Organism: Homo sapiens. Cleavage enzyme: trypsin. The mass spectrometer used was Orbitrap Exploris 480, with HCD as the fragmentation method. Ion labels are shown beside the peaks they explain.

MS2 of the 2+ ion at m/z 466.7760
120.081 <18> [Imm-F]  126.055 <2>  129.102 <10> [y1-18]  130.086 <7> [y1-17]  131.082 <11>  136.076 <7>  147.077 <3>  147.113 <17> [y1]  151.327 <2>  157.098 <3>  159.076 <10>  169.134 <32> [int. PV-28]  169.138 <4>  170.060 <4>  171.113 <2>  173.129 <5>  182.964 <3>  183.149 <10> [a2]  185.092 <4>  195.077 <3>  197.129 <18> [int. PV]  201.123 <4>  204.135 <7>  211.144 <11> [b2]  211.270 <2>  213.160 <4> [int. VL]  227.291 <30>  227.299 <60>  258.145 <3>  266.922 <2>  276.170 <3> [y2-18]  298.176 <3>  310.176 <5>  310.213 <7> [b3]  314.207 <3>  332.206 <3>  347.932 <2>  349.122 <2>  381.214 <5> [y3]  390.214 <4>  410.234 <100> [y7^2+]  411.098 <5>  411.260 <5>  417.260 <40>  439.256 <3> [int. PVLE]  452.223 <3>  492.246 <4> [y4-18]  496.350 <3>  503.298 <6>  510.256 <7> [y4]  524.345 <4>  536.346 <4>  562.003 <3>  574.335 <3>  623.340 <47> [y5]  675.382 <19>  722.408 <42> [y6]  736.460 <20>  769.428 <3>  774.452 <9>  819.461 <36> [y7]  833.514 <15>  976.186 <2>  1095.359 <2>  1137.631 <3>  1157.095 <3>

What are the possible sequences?
LPVLESFK
How sure: almost certain